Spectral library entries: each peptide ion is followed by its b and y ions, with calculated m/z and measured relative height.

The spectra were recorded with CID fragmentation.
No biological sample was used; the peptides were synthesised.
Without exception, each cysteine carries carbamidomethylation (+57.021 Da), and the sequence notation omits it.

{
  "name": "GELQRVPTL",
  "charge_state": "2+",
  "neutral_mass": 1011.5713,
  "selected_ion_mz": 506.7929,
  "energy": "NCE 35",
  "data": [[683.3835,100,"b6"],[330.2024,70,"y3"],[441.2456,38,"b8^2+"],[413.7609,31,"y7^2+"],[585.3719,16,"y5"],[390.7218,13,"b7^2+"],[713.4304,13,"y6"],[429.2708,11,"y4"],[584.3151,11,"b5"],[300.1554,5,"b3"],[826.5145,5,"y7"],[233.1496,4,"y2"],[428.2140,4,"b4"],[881.4839,4,"b8"],[187.0713,4,"b2"],[357.2189,3,"y6^2+"],[478.2822,3,"y8^2+"],[342.1954,1,"b6^2+"],[780.4363,1,"b7"],[293.1896,1,"y5^2+"]]
}

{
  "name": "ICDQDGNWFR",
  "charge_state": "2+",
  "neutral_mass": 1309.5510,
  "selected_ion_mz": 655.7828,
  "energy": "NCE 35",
  "data": [[1037.4435,100,"y8"],[599.2407,95,"y9^2+"],[794.3580,31,"y6"],[679.3311,23,"y5"],[274.1220,22,"b2"],[632.2344,13,"b5"],[322.1874,11,"y2"],[508.2667,11,"y3"],[922.4166,11,"y7"],[517.2075,6,"b4"],[989.3782,5,"b8"],[389.1489,4,"b3"],[622.3096,4,"y4"],[519.2254,4,"y8^2+"],[1136.4465,4,"b9"],[803.2988,3,"b7"],[1197.4742,3,"y9"],[461.7119,1,"y7^2+"],[689.2559,1,"b6"],[340.1692,1,"y5^2+"]]
}

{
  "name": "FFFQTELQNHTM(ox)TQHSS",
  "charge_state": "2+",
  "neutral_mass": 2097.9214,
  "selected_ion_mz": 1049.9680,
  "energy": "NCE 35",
  "data": [[953.9307,100,"b15^2+"],[1041.5040,97,"b8"],[944.3890,88,"y8"],[1299.5746,81,"y11"],[1769.7952,62,"b14"],[1292.6058,60,"b10"],[807.3301,56,"y7"],[1529.6649,47,"y13"],[1393.6536,46,"b11"],[913.4454,45,"b7"],[1186.4906,43,"y10"],[1540.6890,42,"b12"],[1428.6172,42,"y12"],[1058.4320,32,"y9"],[706.2825,28,"y6"],[976.4338,25,"y16^2+"],[885.4012,23,"b14^2+"],[559.2471,22,"y5"],[1641.7366,21,"b13"],[800.3614,20,"b6"],[829.3654,20,"y14^2+"],[330.1408,19,"y3"],[1155.5470,18,"b9"],[765.3361,17,"y13^2+"],[671.3188,15,"b5"],[821.3719,13,"b13^2+"],[570.2711,12,"b4"],[442.2125,8,"b3"],[458.1994,6,"y4"],[1804.7919,4,"y15"],[1657.7235,4,"y14"],[714.8123,3,"y12^2+"],[770.8481,3,"b12^2+"],[697.3304,3,"b11^2+"],[295.1441,2,"b2"],[472.6982,2,"y8^2+"],[650.2910,2,"y11^2+"],[529.7196,2,"y9^2+"],[1951.8604,1,"y16"]]
}

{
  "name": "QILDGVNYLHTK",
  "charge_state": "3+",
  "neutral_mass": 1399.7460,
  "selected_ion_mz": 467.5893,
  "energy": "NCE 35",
  "data": [[580.3090,100,"y10^2+"],[388.2085,68,"y6^2+"],[775.4097,32,"y6"],[498.3035,25,"y4"],[661.3668,25,"y5"],[385.2194,13,"y3"],[248.1605,11,"y2"],[331.1870,10,"y5^2+"],[437.7427,6,"y7^2+"],[627.8275,4,"b11^2+"],[242.1499,3,"b2"],[626.3508,3,"b6"],[577.3036,3,"b10^2+"],[636.8510,3,"y11^2+"],[249.6554,3,"y4^2+"],[466.2534,2,"y8^2+"],[740.3937,2,"b7"],[527.2824,2,"b5"],[147.1128,1,"y1"],[355.2340,1,"b3"],[523.7669,1,"y9^2+"],[193.1133,1,"y3^2+"],[903.4570,1,"b8"],[931.4996,1,"y8"],[1046.5265,1,"y9"],[1016.5411,1,"b9"]]
}

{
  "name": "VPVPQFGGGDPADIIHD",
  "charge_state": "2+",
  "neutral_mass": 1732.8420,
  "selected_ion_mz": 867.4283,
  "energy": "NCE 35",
  "data": [[719.8335,100,"y14^2+"],[780.3887,60,"y7"],[954.4680,51,"b10"],[800.9095,32,"b16^2+"],[839.4410,29,"b9"],[1438.6598,23,"y14"],[1463.7529,23,"b15"],[1237.5848,17,"b13"],[769.3677,16,"y15^2+"],[1213.5483,14,"y12"],[1066.4800,13,"y11"],[1350.6688,10,"b14"],[271.1037,8,"y2"],[497.2718,8,"y4"],[817.8941,8,"y16^2+"],[1009.4585,5,"y10"],[668.3766,4,"b6"],[384.1878,4,"y3"],[782.4196,4,"b8"],[612.2988,3,"y5"],[725.3981,3,"b7"],[1537.7281,3,"y15"],[683.3359,2,"y6"],[296.1969,2,"b3"],[521.3082,2,"b5"],[952.4371,2,"y9"],[895.4156,2,"y8"],[1122.5579,2,"b12"],[671.3071,1,"y13^2+"],[607.2778,1,"y12^2+"],[1341.6069,1,"y13"],[1051.5208,1,"b11"],[393.2496,1,"b4"],[505.2329,1,"y10^2+"],[448.2114,1,"y8^2+"],[476.7222,1,"y9^2+"]]
}

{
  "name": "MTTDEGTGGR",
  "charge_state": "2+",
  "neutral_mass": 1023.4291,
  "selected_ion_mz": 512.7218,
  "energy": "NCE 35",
  "data": [[390.2096,100,"y4"],[792.3483,69,"y8"],[447.2016,40,"y9^2+"],[447.2310,40,"y5"],[793.3033,18,"b8"],[893.3959,18,"y9"],[233.0954,18,"b2"],[691.3005,17,"y7"],[576.2736,16,"y6"],[578.2126,15,"b5"],[175.1190,12,"y1"],[449.1701,11,"b4"],[396.6778,10,"y8^2+"],[289.1619,9,"y3"],[850.3247,8,"b9"],[346.1539,5,"y7^2+"],[736.2818,5,"b7"],[334.1431,4,"b3"],[232.1404,3,"y2"],[635.2341,3,"b6"],[288.6404,2,"y6^2+"],[224.1192,1,"y5^2+"]]
}

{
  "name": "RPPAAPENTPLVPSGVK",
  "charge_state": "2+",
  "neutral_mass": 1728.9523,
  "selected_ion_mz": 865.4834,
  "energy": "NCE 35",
  "data": [[1243.6793,100,"b12"],[487.2875,54,"y5"],[1144.6110,12,"b11"],[934.4741,12,"b9"],[622.3433,9,"b12^2+"],[796.4927,8,"y8"],[787.4329,7,"y16^2+"],[719.3835,6,"b7"],[572.8091,5,"b11^2+"],[586.3559,5,"y6"],[833.4265,4,"b8"],[742.8964,4,"b15^2+"],[1583.8540,4,"b16"],[792.4307,4,"b16^2+"],[493.2881,4,"b5"],[1011.5833,3,"y10"],[1237.6787,3,"y12"],[516.2671,2,"b10^2+"],[303.2027,2,"y3"],[1427.7642,2,"b14"],[390.2347,2,"y4"],[1484.7856,2,"b15"],[1573.8584,2,"y16"],[1476.8057,2,"y15"],[467.7407,1,"b9^2+"],[422.2510,1,"b4"],[670.8697,1,"b13^2+"],[897.5404,1,"y9"],[1308.7158,1,"y13"],[254.1611,1,"b2"],[714.3857,1,"b14^2+"],[590.3409,1,"b6"],[699.4399,1,"y7"],[1340.7321,1,"b13"],[738.9065,1,"y15^2+"],[1379.7529,1,"y14"],[1031.5269,1,"b10"],[246.1812,1,"y2"],[619.3430,1,"y12^2+"],[1140.6259,1,"y11"],[690.3801,1,"y14^2+"],[417.2169,1,"b8^2+"],[351.2139,1,"b3"],[506.2953,1,"y10^2+"],[570.8166,1,"y11^2+"]]
}

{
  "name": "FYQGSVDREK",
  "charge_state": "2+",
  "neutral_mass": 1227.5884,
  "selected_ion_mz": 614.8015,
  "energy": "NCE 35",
  "data": [[790.4053,100,"y7"],[918.4639,40,"y8"],[432.2565,38,"y3"],[541.2673,32,"y9^2+"],[541.7487,32,"b9^2+"],[459.7356,31,"y8^2+"],[733.3839,18,"y6"],[547.2834,17,"y4"],[311.1390,16,"b2"],[1082.4901,14,"b9"],[646.3519,13,"y5"],[797.3464,12,"b7"],[439.1976,11,"b3"],[953.4476,5,"b8"],[583.2511,3,"b5"],[496.2191,3,"b4"],[682.3195,1,"b6"],[1081.5272,1,"y9"],[276.1554,1,"y2"],[395.7063,1,"y7^2+"],[367.1956,1,"y6^2+"],[323.6796,1,"y5^2+"],[477.2274,1,"b8^2+"]]
}